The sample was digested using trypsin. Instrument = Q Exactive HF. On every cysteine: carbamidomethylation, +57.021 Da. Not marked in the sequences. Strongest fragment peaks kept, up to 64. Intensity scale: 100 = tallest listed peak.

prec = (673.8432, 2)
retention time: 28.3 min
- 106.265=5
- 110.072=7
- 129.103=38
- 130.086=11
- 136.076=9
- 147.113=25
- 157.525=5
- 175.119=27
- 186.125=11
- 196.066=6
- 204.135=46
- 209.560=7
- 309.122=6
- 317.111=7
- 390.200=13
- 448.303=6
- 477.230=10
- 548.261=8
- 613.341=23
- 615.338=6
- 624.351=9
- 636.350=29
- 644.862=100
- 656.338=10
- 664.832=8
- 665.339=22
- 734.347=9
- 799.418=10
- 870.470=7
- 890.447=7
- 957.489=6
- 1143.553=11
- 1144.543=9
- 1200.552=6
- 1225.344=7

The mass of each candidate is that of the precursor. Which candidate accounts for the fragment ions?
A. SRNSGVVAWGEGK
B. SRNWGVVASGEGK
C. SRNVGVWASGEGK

Best fit: C
Matching the b and y ions to the spectrum gives 6 for A, 10 for B and 12 for C.

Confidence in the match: secure
Peak identities:
- 147.11: y1
- 204.14: y2
- 390.20: y4
- 477.23: y5
- 548.26: y6
- 734.35: y7
- 890.45: y9
- 613.34: b6
- 799.42: b7
- 870.47: b8
- 957.49: b9
- 1143.55: b11
- 129.10: y1-H2O
- 130.09: y1-NH3
- 186.13: y2-H2O
- 664.83: parent-H2O++
- 665.34: parent-NH3++